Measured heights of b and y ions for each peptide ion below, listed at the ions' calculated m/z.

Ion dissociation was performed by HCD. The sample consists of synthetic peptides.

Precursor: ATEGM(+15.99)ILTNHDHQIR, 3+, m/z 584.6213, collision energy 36
173.092[31] = b2
175.119[31] = y1
277.164[6] = y4 2+
288.203[12] = y2
334.677[3] = y5 2+
403.207[18] = y6 2+
416.262[21] = y3
460.228[16] = y7 2+
510.752[50] = y8 2+
553.320[100] = y4
567.294[67] = y9 2+
623.836[39] = y10 2+
668.347[51] = y5
697.354[6] = y11 2+
725.865[20] = y12 2+
790.386[8] = y13 2+
805.406[34] = y6
919.449[39] = y7
1020.497[62] = y8
1133.581[30] = y9
1246.665[7] = y10

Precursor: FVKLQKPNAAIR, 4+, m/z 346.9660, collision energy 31
175.119[68] = y1
247.144[6] = b2
257.161[4] = y7 3+
288.203[35] = y2
321.190[11] = y6 2+
359.240[29] = y3
375.239[6] = b3
380.240[35] = y10 3+
385.238[25] = y7 2+
413.263[13] = y11 3+
430.277[24] = y4
449.267[8] = y8 2+
505.809[35] = y9 2+
544.320[10] = y5
569.856[23] = y10 2+
616.382[4] = b5
641.373[100] = y6
769.468[24] = y7

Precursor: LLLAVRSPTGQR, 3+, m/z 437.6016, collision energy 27
227.175[9] = b2
450.754[6] = y8 2+
486.273[23] = y9 2+
542.815[100] = y10 2+
599.357[18] = y11 2+

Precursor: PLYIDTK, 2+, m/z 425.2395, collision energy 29
147.113[49] = y1
211.144[55] = b2
248.160[100] = y2
363.187[27] = y3
374.207[18] = b3
476.271[12] = y4
487.292[3] = b4
602.318[22] = b5
639.335[85] = y5
752.419[54] = y6

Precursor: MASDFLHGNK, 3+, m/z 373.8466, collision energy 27
131.081[27] = y2 2+
147.113[23] = y1
203.085[19] = b2
228.122[13] = y4 2+
261.156[16] = y2
284.664[4] = y5 2+
290.117[2] = b3
318.177[66] = y3
358.198[36] = y6 2+
405.144[3] = b4
415.711[31] = y7 2+
455.236[100] = y4
459.227[91] = y8 2+
494.746[58] = y9 2+
568.320[50] = y5
715.389[54] = y6
830.416[48] = y7
917.448[20] = y8

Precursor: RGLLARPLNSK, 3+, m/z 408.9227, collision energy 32
147.113[37] = y1
214.130[2] = b2
234.145[17] = y2
256.171[1] = b5 2+
279.666[4] = y5 2+
327.214[21] = b3
334.222[38] = b6 2+
348.188[9] = y3
382.748[7] = b7 2+
439.290[45] = b8 2+
440.298[23] = b4
461.272[2] = y4
496.312[100] = b9 2+
506.319[2] = y9 2+
511.335[15] = b5
534.830[3] = y10 2+
539.828[36] = b10 2+
558.325[16] = y5
667.436[1] = b6
785.463[2] = y7
898.547[2] = y8
991.616[2] = b9
1068.652[2] = y10